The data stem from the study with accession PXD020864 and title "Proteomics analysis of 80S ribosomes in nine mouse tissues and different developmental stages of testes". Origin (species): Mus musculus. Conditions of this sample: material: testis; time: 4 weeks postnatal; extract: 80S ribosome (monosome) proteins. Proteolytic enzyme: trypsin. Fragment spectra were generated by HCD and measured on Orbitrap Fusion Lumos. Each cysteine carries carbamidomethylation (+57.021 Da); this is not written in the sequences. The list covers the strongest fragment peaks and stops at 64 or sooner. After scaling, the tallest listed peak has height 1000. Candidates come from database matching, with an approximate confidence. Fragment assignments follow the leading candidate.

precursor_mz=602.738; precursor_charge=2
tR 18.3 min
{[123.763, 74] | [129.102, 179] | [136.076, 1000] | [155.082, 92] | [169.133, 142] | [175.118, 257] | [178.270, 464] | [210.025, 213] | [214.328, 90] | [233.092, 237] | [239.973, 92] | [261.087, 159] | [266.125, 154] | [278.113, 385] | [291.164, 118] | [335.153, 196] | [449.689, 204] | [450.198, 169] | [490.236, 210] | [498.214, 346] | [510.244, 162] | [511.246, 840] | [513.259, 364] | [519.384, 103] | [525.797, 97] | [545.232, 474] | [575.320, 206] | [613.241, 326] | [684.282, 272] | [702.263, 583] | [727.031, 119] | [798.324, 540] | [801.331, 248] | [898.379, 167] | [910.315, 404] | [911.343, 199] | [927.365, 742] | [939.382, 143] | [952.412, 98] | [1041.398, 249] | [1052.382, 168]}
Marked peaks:
  136.076 imm. Y
  927.365 y7
  798.324 y6
  278.113 b2
  498.214 y3
  613.241 y4
  684.282 y5
  175.118 y1
  1041.398 y8
  335.153 y2
  261.087 b2-NH3
Call: YNENADYCR
Confidence: 99%
Alternative assignments: nothing close
Formula: C49H69N15O19S; Monoisotopic mass: 1203.4615 Da; Intensity explained: 40%; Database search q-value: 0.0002; From protein: Meiosis-specific coiled-coil domain-containing protein MEIOC (Meioc, A2AG06); Taxon: Mus musculus; Observed mass: 1203.461 Da